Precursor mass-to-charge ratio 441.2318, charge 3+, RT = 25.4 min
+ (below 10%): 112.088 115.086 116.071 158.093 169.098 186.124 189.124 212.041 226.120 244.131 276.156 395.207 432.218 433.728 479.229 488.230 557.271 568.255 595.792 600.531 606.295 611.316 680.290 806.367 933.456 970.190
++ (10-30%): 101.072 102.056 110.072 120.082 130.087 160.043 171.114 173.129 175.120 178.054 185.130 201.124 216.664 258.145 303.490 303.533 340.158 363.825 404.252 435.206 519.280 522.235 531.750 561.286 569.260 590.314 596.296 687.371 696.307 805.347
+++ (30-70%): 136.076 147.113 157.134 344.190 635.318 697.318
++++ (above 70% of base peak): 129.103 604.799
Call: LSYRDPADKEK [0.99]
Mass error: +4.7 ppm | Backbone bonds with an ion: 8 of 10 | Source protein: Threonine--tRNA ligase (thrS, A0ABT6TCU4) | Residues: 424-434 | Precursor neutral mass: 1320.674 Da
Ion assignments:
604.799	y10²⁺
129.103	y1-H2O
635.318	b5
344.190	y6²⁺
136.076	immonium Y
147.113	y1
561.286	y9²⁺
130.087	y1-NH3
522.235	int(SYRD)
173.129	a2
687.371	y6
201.124	b2
404.252	y3
102.056	immonium E
258.145	y2-H2O
590.314	y5
519.280	y4
595.792	y10-H2O²⁺
276.156	y2
169.098	int(PA)
112.088	immonium R-NH3
244.131	int(DK)

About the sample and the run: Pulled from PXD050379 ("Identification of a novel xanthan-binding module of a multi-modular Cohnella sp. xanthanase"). The sample under study is from Cohnella sp. Recorded for this sample: strain: 56 VKM B-36720; genome: JAZDQE000000000; material: culture supernatant (secretome); extract: in-gel tryptic digest. Cleavage enzyme: trypsin. The spectra come from Q Exactive HF, and fragmentation was by HCD.